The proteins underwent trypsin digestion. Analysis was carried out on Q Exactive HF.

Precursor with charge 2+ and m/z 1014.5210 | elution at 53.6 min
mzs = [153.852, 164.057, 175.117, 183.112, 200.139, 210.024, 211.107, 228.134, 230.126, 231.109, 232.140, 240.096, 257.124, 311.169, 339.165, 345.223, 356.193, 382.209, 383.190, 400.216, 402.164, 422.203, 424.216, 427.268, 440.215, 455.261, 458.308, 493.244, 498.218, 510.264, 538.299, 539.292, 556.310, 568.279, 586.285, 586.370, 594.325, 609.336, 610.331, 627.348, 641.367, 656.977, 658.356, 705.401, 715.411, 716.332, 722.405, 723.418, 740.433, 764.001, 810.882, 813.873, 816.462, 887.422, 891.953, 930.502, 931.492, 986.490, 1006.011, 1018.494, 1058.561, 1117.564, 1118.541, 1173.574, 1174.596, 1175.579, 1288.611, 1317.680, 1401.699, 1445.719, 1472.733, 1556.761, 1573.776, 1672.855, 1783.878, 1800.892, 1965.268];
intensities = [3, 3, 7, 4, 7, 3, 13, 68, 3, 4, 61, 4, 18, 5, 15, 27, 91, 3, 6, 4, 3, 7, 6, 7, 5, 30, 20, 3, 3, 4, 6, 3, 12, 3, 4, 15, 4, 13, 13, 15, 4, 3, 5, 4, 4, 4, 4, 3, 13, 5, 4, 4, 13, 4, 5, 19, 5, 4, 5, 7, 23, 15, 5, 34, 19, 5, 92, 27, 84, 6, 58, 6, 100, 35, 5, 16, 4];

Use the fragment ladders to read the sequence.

Precursor (2+) at m/z 1014.5210: neutral mass 2027.027 Da.

Here is the y series, read from the C-terminus and starting from water plus a proton (19.018):
y1 175.117: +156.099 = R
y2 232.140: +57.023 = G
y3 345.223: +113.083 = L/I
y4 458.308: +113.085 = L/I
y5 586.370: +128.062 = Q
y6 715.411: +129.041 = E
y7 816.462: +101.051 = T
y8 930.502: +114.040 = N
y9 1058.561: +128.059 = Q
y10 1173.574: +115.013 = D
y11 1288.611: +115.037 = D
y12 1401.699: +113.088 = L/I
y13 1472.733: +71.034 = A
y14 1573.776: +101.043 = T
y15 1672.855: +99.079 = V
Gap from the last y ion to MH+: 355.18 = unidentified residues

b ions in order from the N-terminus, measured from a proton (1.007):
b2 228.134: +227.127 = tentatively A + R, or L/I + N, or Q + V, order unknown
b3 356.193: +128.059 = Q
b4 455.261: +99.068 = V
b5 556.310: +101.049 = T
b6 627.348: +71.038 = A
b7 740.433: +113.085 = L/I

Sequence with mass gaps: <227.127>QVTALDDQNTEQLLGR. Leu and Ile weigh the same, so both are written L.

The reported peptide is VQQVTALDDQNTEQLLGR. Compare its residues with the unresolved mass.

227.127 Da is VQ, whose residues add up to 227.127.
Calculated mass 2027.028 Da; observed 2027.027 Da.

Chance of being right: 0.99
Peaks accounted for:
- 1573.776: y14
- 1288.611: y11
- 356.193: b3
- 1401.699: y12
- 228.134: b2
- 232.140: y2
- 1472.733: y13
- 1672.855: y15
- 1173.574: y10
- 455.261: b4
- 345.223: y3
- 1058.561: y9
- 458.308: y4
- 930.502: y8
- 257.124: internal-QQ
- 1800.892: y16
- 627.348: b6
- 586.370: y5
- 339.165: b3-NH3
- 211.107: b2-NH3
- 740.433: b7
- 816.462: y7
- 609.336: b6-H2O
- 556.310: b5
- 200.139: a2
- 175.117: y1
- 427.268: a4
- 538.299: b5-H2O
- 1556.761: y14-NH3
- 891.953: y16-H2O++
- 1783.878: y16-NH3
- 1006.011: prec-NH3++
- 715.411: y6
- 400.216: internal-QVTA